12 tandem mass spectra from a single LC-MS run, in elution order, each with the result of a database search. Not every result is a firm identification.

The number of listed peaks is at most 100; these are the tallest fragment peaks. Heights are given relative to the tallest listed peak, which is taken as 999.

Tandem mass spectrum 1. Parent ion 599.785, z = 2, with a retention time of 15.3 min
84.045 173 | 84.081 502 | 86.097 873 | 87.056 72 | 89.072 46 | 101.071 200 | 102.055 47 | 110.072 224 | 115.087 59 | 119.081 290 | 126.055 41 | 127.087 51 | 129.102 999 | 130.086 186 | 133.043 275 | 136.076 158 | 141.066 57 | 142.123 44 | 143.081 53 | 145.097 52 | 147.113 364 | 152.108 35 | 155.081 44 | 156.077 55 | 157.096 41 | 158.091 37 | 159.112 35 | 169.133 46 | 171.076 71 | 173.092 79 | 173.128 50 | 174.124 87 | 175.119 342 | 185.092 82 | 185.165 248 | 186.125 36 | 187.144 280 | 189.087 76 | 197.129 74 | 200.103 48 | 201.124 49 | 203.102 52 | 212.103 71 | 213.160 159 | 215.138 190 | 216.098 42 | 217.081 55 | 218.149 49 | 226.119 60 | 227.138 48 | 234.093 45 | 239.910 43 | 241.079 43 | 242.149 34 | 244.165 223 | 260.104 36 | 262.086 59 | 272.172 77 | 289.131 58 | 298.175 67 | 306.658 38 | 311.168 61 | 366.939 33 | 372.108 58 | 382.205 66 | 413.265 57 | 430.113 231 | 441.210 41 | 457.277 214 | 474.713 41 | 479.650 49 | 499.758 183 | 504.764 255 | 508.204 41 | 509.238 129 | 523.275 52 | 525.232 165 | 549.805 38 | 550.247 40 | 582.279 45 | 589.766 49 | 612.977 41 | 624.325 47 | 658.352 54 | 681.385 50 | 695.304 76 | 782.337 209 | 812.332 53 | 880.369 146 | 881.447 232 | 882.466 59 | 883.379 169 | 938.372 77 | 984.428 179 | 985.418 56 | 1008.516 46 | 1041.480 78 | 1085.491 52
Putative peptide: LTTTSADTTC(+57.02)K
Probability: 99%
Other possibilities: none
Calculated mass: 1197.5547 Da
Share of listed intensity explained: 41%
Bond coverage: 7 of 10
Species: Giardia intestinalis
Stretches of unproven order: A6-D7, T8-C10
Fragment ions: imm K-NH3 84.081, imm L/I 86.097, y1-H2O 129.102, y1-NH3 130.086, imm C(cam) 133.043, y1 147.113, a2 187.144, b2-H2O 197.129, b2 215.138, y2-H2O 289.131, b3-H2O 298.175, y4 509.238, y6 695.304, y7 782.337, y8 883.379, y9 984.428, y10 1085.491

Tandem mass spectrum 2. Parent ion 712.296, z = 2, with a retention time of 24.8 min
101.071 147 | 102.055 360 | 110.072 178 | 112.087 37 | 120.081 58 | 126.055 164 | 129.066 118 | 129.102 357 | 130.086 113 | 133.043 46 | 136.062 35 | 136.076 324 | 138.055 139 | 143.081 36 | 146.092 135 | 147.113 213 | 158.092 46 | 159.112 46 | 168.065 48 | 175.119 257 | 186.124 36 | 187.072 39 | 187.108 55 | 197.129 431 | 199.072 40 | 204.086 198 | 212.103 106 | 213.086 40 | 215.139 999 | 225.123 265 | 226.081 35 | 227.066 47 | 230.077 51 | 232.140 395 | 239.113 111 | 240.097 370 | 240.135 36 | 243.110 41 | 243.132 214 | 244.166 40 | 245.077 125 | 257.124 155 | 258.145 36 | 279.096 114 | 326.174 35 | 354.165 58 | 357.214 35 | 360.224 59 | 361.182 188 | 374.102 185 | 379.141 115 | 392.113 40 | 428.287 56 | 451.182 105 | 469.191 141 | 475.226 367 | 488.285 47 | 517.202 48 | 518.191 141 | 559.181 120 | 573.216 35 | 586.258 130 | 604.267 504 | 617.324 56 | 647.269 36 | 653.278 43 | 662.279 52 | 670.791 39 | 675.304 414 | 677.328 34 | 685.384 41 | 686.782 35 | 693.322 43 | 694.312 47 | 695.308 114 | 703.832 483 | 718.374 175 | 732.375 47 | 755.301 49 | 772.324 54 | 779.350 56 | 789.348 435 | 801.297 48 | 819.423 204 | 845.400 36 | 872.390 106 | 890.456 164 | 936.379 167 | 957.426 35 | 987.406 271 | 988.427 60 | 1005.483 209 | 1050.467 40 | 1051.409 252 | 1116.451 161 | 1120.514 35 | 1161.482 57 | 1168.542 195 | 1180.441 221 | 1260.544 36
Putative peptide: EIEDM(+15.99)NAENEGR via the M+1 peak
Probability: 99%
Other possibilities: none
Calculated mass: 1421.5729 Da
Share of listed intensity explained: 48%
Bond coverage: 11 of 11
Species: Giardia intestinalis
Stretches of unproven order: none
Fragment ions: a1 102.055, imm R-NH3 112.087, y1-NH3 158.092, y1 175.119, int EG 187.072, a2 215.139, b2-H2O 225.123, int ED-H2O 227.066, y2 232.140, b2 243.132, int ED 245.077, b3-H2O 354.165, y3 361.182, int EDM(+15.99)-H2O 374.102, int EDM(+15.99) 392.113, b4-H2O 469.191, y4 475.226, y9-H2O(2+) 517.202, y5-H2O 586.258, y5 604.267, y11(2+) 647.269, y6 675.304, y7-NH3 772.324, y7 789.348, b7-H2O 801.297, y8-CH4SO 872.390, y8 936.379, y9-CH4SO 987.406, y9 1051.409, y10-CH4SO 1116.451, y10 1180.441

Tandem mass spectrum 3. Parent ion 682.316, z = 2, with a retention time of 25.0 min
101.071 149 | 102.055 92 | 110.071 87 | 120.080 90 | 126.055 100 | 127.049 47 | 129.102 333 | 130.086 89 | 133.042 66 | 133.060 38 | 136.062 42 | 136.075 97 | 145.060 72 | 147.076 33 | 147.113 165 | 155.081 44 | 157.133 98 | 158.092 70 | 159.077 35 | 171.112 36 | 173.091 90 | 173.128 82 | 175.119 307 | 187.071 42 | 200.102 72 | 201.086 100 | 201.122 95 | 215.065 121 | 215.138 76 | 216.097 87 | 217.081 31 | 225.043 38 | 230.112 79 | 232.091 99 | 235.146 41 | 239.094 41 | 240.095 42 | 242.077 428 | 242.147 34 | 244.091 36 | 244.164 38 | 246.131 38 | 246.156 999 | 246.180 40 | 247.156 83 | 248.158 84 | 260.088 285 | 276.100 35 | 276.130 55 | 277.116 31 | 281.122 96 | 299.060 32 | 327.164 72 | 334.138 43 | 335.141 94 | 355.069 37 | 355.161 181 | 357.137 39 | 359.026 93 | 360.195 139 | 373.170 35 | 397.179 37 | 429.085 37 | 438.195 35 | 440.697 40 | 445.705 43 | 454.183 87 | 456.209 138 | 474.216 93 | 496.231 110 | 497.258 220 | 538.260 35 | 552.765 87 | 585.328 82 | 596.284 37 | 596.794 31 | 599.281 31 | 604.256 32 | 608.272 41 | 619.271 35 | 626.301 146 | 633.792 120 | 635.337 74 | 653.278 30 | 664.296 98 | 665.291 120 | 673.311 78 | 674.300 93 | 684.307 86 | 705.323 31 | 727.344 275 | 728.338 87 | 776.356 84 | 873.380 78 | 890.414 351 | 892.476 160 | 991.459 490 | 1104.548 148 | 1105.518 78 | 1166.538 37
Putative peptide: D(+57.02)SLTYTEHGQR
Probability: 50%
Other possibilities: (+57.02)-DSLTYTEHGQR - 35%
Species: Giardia intestinalis
Fragment ions, assuming the first: imm Q 101.071, imm E 102.055, imm H 110.071, imm Y 136.075, a1 145.060, y1-NH3 158.092, int SL-CO 173.128, y1 175.119, int SL 201.122, int LT 215.138, a2 232.091, b2-H2O 242.077, b2 260.088, b3-H2O 355.161, y3 360.195, b3 373.170, y7(2+) 445.705, b4-H2O 456.209, b4 474.216, y8(2+) 496.231, y4 497.258, y9(2+) 552.765, y10(2+) 596.284, b5-H2O 619.271, y5 626.301, prec-H2O(2+) 673.311, y6 727.344, y7-NH3 873.380, y7 890.414, y8 991.459, y9 1104.548

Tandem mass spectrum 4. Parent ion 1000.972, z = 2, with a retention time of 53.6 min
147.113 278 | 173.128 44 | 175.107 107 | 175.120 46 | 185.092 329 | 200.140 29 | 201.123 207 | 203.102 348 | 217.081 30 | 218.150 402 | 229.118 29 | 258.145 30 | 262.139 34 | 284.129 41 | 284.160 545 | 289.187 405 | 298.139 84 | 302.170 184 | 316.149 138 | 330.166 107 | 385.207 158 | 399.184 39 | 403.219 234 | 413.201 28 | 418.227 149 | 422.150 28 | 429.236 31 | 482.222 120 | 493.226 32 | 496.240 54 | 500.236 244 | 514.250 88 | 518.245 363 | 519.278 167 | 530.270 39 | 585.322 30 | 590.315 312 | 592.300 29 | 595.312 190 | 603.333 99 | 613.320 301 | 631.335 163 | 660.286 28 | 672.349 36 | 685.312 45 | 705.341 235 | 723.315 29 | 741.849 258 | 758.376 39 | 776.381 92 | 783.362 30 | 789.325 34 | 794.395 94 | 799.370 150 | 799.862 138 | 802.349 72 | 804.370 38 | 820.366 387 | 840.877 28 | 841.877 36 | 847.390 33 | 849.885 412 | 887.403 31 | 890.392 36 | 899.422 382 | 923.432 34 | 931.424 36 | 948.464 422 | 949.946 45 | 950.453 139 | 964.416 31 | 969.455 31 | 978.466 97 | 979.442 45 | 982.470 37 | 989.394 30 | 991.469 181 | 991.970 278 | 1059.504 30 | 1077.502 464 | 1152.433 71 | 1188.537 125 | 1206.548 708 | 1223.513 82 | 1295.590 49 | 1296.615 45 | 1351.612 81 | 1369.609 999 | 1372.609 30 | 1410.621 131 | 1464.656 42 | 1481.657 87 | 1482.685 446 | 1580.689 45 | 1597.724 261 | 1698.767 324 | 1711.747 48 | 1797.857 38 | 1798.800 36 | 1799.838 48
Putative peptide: TTVTDLYEEKDDATEAAK via the M+1 peak
Probability: 99%
Other possibilities: none
Calculated mass: 1998.9270 Da
Share of listed intensity explained: 87%
Bond coverage: 17 of 17
Species: Giardia intestinalis
Stretches of unproven order: none
Fragment ions: y1 147.113, a2 175.107, b2-H2O 185.092, y2-H2O 200.140, y2-NH3 201.123, b2 203.102, int TD 217.081, y2 218.150, int DL 229.118, int EK 258.145, b3-H2O 284.160, y3 289.187, int VTD-H2O 298.139, b3 302.170, int VTD 316.149, int TDL 330.166, b4-H2O 385.207, b4 403.219, y4 418.227, int VTDL 429.236, int TDLY 493.226, b5-H2O 500.236, b5 518.245, y5 519.278, y6 590.315, a6 603.333, b6-H2O 613.320, b6 631.335, y12(2+) 685.312, y7 705.341, y13(2+) 741.849, b7-H2O 776.381, b7 794.395, y14(2+) 799.370, y8-H2O 802.349, y8 820.366, y15-H2O(2+) 840.877, y15(2+) 849.885, y16(2+) 899.422, b8 923.432, y9-NH3 931.424, y9 948.464, y17(2+) 949.946, y17(2+) 13C 950.453, prec-H2O(2+) 991.469, prec-NH3(2+) 991.970, y10-H2O 1059.504, y10 1077.502, y11-H2O 1188.537, y11 1206.548, b11 1295.590, y12-H2O 1351.612, y12 1369.609, b12 1410.621, b13-NH3 1464.656, b13 1481.657, y13 1482.685, y14-NH3 1580.689, y14 1597.724, y15 1698.767, b15 1711.747, y16 1797.857

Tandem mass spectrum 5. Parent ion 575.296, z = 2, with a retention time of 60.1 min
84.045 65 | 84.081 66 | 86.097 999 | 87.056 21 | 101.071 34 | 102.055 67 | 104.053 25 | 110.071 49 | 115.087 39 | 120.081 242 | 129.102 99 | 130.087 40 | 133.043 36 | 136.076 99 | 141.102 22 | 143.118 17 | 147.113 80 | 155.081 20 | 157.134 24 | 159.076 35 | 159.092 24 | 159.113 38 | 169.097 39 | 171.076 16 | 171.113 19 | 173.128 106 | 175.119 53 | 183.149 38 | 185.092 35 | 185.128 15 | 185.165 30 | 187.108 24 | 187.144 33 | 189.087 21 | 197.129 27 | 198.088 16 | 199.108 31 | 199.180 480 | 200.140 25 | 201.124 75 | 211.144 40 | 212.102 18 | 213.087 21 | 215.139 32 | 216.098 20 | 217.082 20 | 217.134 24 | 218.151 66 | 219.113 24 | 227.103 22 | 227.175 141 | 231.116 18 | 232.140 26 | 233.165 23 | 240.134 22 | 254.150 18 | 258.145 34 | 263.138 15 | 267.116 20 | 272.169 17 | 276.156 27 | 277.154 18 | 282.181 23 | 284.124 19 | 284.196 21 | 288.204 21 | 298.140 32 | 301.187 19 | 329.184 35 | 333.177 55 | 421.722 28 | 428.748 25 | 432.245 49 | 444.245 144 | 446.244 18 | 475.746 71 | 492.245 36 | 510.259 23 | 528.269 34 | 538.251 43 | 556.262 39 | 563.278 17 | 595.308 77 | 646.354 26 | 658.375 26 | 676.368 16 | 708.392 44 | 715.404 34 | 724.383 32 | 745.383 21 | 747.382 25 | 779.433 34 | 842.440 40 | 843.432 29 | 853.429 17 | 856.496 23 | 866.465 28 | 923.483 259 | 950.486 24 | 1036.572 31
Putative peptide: TGFPGEIVDGR via the M+2 peak
Probability: 40%
Other possibilities: none
Fragment ions: imm E-H2O 84.045, imm L/I 86.097, imm E 102.055, imm F 120.081, b2 159.076, y1 175.119, y2 232.140, int PGE 284.124, y8(2+) 421.722, y7 745.383, y8 842.440

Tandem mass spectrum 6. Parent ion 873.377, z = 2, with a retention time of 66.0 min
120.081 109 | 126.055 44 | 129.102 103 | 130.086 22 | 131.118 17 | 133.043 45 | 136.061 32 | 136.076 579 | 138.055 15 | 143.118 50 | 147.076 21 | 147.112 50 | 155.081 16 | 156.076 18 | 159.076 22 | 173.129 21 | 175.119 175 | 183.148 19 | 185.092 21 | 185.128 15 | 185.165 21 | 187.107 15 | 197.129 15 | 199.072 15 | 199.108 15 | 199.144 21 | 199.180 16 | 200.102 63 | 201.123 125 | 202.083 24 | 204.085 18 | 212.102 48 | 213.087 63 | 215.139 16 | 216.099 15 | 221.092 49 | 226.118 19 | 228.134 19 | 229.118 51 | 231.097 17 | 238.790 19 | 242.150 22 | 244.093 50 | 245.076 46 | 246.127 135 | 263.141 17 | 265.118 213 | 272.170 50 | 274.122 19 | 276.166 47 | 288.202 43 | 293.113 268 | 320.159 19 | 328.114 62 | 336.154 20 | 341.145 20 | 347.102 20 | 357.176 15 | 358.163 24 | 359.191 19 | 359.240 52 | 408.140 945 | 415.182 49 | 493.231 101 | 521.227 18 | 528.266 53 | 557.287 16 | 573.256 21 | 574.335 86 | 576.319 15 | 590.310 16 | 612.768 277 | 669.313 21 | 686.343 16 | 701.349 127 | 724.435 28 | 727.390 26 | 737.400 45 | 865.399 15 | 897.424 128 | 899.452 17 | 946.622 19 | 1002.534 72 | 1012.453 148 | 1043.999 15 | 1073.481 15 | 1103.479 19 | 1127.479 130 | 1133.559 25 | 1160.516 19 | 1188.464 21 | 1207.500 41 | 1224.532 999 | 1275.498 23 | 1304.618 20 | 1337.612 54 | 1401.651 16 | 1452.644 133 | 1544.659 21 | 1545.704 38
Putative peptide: YEDLPDDC(+57.02)YSQALR via the M+1 peak
Probability: 99%
Other possibilities: none
Calculated mass: 1743.7410 Da
Share of listed intensity explained: 71%
Bond coverage: 11 of 13
Species: Giardia intestinalis
Stretches of unproven order: Y1-E2, S10-Q11
Fragment ions: imm C(cam) 133.043, imm Y 136.076, y1 175.119, int PD-CO 185.092, int AL 185.128, int QA 200.102, int DL-CO 201.123, int PD 213.087, int SQ 216.099, int DL 229.118, int ED 245.076, a2 265.118, y2 288.202, b2 293.113, int PDD 328.114, int EDL 358.163, y3 359.240, b3 408.140, a4 493.231, b4 521.227, y5 574.335, y10(2+) 612.768, y11(2+) 669.313, y6 737.400, y7 897.424, y8 1012.453, y9 1127.479, y10-NH3 1207.500, y10 1224.532, y11 1337.612, y12 1452.644

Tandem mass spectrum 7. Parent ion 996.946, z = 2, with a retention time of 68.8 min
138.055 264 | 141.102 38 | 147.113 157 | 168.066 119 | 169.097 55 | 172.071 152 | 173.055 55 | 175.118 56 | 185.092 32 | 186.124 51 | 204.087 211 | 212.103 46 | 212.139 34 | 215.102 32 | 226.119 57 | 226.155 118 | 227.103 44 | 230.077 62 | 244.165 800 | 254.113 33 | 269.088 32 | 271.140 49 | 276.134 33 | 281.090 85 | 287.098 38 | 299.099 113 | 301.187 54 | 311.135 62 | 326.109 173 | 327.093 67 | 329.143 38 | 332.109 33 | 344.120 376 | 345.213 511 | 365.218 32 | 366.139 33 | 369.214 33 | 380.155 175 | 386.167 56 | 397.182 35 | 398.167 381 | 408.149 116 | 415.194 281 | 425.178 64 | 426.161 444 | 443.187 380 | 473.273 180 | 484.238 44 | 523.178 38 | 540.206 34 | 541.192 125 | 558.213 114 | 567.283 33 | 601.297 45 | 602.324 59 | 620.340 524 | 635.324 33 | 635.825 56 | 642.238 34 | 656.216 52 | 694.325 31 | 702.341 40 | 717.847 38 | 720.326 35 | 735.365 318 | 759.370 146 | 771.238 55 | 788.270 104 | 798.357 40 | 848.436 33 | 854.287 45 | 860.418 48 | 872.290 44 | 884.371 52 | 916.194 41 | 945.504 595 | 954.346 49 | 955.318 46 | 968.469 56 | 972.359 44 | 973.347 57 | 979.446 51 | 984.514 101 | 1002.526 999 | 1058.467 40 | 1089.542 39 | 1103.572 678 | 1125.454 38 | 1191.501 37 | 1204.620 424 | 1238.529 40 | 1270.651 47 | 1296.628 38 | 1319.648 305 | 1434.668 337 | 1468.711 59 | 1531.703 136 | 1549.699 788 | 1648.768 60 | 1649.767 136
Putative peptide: GDGNVDDDTTGPLDFQTPK via the M+1 peak
Probability: 99%
Other possibilities: none
Calculated mass: 1990.8756 Da
Share of listed intensity explained: 75%
Bond coverage: 16 of 18
Species: Giardia intestinalis
Stretches of unproven order: G1-D2, P12-L13
Fragment ions: y1 147.113, int GN 172.071, b2 173.055, int VD 215.102, y2-H2O 226.155, b3 230.077, y2 244.165, int GNV 271.140, int FQ 276.134, int DGN 287.098, b4-H2O 326.109, b4-NH3 327.093, int NVD 329.143, int DDT 332.109, b4 344.120, y3 345.213, int TGPL 369.214, int DGNV 386.167, a5 415.194, b5-H2O 425.178, b5-NH3 426.161, b5 443.187, y4 473.273, b6-H2O 540.206, b6-NH3 541.192, b6 558.213, int PLDFQ 601.297, y5-H2O 602.324, y5 620.340, b7-NH3 656.216, int PLDFQT 702.341, y13(2+) 717.847, y6 735.365, b8-NH3 771.238, b8 788.270, b9-NH3 872.290, y8 945.504, b10-H2O 972.359, y9-H2O 984.514, y9 1002.526, y10 1103.572, y11 1204.620, y12 1319.648, y13 1434.668, y14-H2O 1531.703, y14 1549.699, y15 1648.768, y15 13C 1649.767

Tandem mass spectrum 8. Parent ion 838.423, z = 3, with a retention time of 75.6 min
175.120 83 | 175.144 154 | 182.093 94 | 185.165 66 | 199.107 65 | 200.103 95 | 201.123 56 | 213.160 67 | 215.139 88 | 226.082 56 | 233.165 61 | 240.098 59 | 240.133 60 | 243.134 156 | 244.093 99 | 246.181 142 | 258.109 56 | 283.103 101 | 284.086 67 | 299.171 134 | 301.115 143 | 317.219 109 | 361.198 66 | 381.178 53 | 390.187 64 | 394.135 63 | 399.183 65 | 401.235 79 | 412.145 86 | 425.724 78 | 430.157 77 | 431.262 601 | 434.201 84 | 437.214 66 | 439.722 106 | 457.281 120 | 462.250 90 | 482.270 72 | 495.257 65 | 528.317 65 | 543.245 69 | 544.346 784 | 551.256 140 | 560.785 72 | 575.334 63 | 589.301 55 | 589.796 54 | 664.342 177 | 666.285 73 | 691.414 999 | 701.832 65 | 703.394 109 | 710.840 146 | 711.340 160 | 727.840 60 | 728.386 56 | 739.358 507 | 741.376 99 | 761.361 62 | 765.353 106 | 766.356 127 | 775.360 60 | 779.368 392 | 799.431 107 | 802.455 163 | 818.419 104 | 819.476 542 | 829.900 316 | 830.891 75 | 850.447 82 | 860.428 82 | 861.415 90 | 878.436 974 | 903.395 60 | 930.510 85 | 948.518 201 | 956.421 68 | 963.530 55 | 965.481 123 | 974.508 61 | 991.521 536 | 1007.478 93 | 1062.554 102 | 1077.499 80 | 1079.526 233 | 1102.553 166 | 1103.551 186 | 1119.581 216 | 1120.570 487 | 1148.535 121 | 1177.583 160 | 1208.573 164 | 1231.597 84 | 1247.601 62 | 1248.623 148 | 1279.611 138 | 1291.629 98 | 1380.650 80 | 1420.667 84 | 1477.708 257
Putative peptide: MASM(+15.99)PAVGAAPAAASTAAAVAEAAPAAAK via the M+1 peak
Probability: 40%
Other possibilities: none
Fragment ions: y2-NH3 201.123, y5 457.281, y6 528.317, y8 728.386, y9 799.431, b10 903.395, y26-NH3(2+) 1103.551

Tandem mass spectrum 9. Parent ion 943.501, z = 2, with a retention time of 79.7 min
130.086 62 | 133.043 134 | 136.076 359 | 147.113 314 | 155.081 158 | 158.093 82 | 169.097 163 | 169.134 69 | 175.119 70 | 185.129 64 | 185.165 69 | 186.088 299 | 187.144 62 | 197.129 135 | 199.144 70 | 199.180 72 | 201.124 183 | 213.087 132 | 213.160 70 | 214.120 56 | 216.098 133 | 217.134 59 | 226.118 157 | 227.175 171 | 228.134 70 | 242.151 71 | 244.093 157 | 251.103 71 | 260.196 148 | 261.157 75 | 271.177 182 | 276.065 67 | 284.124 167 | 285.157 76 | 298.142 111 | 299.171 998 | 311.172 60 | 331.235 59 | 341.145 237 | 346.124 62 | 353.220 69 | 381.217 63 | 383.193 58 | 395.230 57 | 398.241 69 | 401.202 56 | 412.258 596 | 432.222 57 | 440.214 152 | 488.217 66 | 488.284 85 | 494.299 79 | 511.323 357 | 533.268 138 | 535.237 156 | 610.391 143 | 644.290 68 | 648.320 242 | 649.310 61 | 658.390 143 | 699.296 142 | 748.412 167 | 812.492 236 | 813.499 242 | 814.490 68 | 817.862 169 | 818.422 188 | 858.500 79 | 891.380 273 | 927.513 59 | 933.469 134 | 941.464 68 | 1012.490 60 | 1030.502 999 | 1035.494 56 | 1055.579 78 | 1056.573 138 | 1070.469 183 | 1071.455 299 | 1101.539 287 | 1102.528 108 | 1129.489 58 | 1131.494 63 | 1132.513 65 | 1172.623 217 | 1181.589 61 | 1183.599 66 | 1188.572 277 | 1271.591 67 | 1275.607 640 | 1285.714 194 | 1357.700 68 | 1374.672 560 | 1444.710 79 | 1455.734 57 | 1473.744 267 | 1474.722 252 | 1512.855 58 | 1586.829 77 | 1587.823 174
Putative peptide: NEQGGIINAESLGIGGLNK via the M+2 peak
Probability: 85%
Other possibilities: none
Calculated mass: 1882.9749 Da
Share of listed intensity explained: 10%
Bond coverage: 8 of 18
Species: Giardia intestinalis
Stretches of unproven order: N1-E2, Q3-I6, N8-E10, S11-L12, G13-I14, G15-L17
Fragment ions: y1-NH3 130.086, y1 147.113, a2 216.098, b2 244.093, y2 261.157, y5 488.284, y7 658.390, y16-NH3(2+) 748.412, y9 858.500, y12 1172.623, y13 1285.714

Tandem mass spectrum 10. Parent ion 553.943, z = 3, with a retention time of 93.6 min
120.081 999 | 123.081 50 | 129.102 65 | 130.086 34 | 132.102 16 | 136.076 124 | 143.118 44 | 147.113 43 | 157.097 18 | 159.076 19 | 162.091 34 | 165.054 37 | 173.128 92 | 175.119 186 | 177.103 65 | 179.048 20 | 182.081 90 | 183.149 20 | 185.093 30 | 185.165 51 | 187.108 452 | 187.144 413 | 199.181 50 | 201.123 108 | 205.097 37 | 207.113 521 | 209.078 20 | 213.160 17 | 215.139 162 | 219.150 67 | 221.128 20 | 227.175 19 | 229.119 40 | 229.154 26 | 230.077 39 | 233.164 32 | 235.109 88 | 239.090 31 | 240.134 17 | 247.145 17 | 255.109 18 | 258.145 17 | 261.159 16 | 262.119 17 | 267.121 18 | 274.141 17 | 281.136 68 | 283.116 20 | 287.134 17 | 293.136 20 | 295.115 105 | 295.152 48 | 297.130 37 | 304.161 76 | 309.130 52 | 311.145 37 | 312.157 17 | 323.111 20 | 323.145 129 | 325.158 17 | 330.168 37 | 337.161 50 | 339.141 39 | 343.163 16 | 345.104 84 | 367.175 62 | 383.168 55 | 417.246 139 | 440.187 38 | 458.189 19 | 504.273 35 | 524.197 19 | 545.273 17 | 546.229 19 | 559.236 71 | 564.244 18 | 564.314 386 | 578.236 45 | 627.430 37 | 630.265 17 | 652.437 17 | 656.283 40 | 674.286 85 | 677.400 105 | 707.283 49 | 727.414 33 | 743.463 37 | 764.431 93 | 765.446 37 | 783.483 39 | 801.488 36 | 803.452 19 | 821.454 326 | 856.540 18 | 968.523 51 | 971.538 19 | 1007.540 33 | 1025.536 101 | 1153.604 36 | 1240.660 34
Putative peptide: SFGGGTGAGFGSLFLER
Probability: 99%
Other possibilities: none
Calculated mass: 1658.8053 Da
Share of listed intensity explained: 51%
Bond coverage: 12 of 16
Species: Giardia intestinalis
Stretches of unproven order: S1-F2, G3-T6
Fragment ions: imm F 120.081, int GT 159.076, int SL-CO 173.128, y1 175.119, int FG-CO 177.103, int SL 201.123, int FG 205.097, a2 207.113, int LF-CO 233.164, b2 235.109, int GSL-H2O 240.134, int GSL 258.145, int LF 261.159, int FGG 262.119, y2-NH3 287.134, y2 304.161, y3 417.246, y9-H2O(2+) 504.273, b7-H2O 546.229, b7 564.244, y4 564.314, b9-H2O 674.286, y5 677.400, y6 764.431, y7 821.454, y8 968.523, y9-H2O 1007.540, y9 1025.536, y11 1153.604

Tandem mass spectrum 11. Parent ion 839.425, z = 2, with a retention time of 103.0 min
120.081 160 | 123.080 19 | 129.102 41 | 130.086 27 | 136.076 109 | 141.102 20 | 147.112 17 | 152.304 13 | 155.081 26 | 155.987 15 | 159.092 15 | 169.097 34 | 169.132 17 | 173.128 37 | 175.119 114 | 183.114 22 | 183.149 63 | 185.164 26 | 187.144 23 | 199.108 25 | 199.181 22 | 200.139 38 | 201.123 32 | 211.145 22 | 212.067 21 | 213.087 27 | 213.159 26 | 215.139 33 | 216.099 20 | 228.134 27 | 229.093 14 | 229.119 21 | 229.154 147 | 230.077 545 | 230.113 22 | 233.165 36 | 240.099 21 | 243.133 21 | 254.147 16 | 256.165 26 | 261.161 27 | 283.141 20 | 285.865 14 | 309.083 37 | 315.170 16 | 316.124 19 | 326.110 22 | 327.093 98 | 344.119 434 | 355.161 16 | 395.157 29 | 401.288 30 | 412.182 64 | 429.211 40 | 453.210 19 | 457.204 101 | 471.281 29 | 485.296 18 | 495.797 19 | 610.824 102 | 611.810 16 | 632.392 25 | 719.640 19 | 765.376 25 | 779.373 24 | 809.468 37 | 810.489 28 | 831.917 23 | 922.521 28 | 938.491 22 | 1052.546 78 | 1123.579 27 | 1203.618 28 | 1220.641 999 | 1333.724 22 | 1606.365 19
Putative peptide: DNNLPANEFNFLLR via the M+1 peak
Probability: 99%
Other possibilities: none
Calculated mass: 1675.8318 Da
Share of listed intensity explained: 71%
Bond coverage: 8 of 13
Species: Giardia intestinalis
Stretches of unproven order: D1-N2, N7-E8, F9-F11
Fragment ions: imm F 120.081, int PA-CO 141.102, int PA 169.097, y1 175.119, int LP-CO 183.149, int NL-CO 200.139, int LP 211.145, b2-H2O 212.067, int NL 228.134, int NN 229.093, b2 230.077, int FL-CO 233.165, int FL 261.161, int PAN 283.141, a3 316.124, b3-H2O 326.110, b3-NH3 327.093, b3 344.119, y3 401.288, int PANE 412.182, a4 429.211, b4 457.204, y10(2+) 610.824, y6 809.468, y8 1052.546, y9 1123.579, y10-NH3 1203.618, y10 1220.641, y11 1333.724

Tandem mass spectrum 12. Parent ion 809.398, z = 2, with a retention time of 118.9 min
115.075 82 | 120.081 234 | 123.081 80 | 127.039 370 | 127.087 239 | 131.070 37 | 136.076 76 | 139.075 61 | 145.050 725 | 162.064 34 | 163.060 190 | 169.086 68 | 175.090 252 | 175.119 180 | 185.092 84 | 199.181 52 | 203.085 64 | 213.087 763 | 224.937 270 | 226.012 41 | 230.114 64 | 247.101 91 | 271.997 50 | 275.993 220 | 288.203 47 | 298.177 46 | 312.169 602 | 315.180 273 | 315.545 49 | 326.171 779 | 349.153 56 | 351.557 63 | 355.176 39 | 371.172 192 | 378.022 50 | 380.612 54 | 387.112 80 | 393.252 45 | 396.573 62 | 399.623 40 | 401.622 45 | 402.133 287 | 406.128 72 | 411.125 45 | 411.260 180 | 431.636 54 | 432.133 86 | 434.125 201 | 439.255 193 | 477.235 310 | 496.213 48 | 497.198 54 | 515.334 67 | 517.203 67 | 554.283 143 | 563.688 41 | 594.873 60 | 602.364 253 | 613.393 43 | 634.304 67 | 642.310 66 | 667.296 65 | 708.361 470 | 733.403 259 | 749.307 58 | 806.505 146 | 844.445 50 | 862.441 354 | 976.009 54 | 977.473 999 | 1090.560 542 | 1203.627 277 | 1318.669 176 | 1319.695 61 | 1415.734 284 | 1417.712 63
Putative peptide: AMPDLIDEMSNLIR
Probability: 90%
Other possibilities: none
Calculated mass: 1616.7902 Da
Share of listed intensity explained: 41%
Bond coverage: 11 of 13
Species: Giardia intestinalis
Stretches of unproven order: A1-M2, N11-L12
Fragment ions: a2 175.090, y1 175.119, b2 203.085, y2 288.203, int PDL 326.171, int PDLI 439.255, y4 515.334, int PDLID 554.283, y5 602.364, y12(2+) 708.361, y6 733.403, y7-H2O 844.445, y7 862.441, y8 977.473, y9 1090.560, y10 1203.627, y11 1318.669, y12 1415.734

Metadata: Sample from Giardia lamblia ATCC 50803. Experimental condition: material: trophozoite cells; medium: TYI-S-33; strain: WB-C6; genotype: parental, metronidazole sensitive. Digestion protease: trypsin. Fragmentation by HCD; spectra measured on Q Exactive Plus.